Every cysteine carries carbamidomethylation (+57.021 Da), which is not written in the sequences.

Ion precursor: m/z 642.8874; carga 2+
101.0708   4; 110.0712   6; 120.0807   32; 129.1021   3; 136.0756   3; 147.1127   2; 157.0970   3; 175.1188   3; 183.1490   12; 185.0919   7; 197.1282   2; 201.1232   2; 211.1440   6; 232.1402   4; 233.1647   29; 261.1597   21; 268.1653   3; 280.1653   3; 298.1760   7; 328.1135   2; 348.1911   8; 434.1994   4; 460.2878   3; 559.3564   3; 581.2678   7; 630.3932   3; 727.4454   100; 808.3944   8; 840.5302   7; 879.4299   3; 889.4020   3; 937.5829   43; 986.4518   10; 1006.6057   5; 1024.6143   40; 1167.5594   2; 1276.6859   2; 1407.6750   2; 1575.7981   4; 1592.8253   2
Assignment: FLSPIPAVALTR - 0.99
Elemental formula: C61H101N15O15
Calculated mass: 1283.7602 Da
Precursor error: +0.1 ppm
Intensity explained: 82%
Cleavages seen: 8 of 11
Stretches of unproven order: F1-L2, A9-T11
Matched peaks: 120.0807 is imm F, 157.0970 is int(SP-CO), 175.1188 is y1, 183.1490 is int(PI-CO), 185.0919 is int(SP), 201.1232 is int(LS), 211.1440 is int(PI), 233.1647 is a2, 261.1597 is b2, 268.1653 is int(PAV), 280.1653 is int(LSP-H2O), 298.1760 is int(LSP), 348.1911 is b3, 460.2878 is y4, 559.3564 is y5, 630.3932 is y6, 727.4454 is y7, 840.5302 is y8, 937.5829 is y9, 1006.6057 is y10-H2O, 1024.6143 is y10

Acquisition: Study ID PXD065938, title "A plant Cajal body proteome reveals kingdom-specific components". The sample was taken from Nicotiana benthamiana. The sample: material: leaf nuclear fractions and isolated Cajal bodies; extract: fluorescence-activated sorted nuclei and particles, crosslink reversed; method: label-free, Orbitrap Exploris 480, top20 HCD; pooled peak list. Protease used: trypsin. Processing: isotope clusters collapsed and converted to charge 1; other peaks left as measured.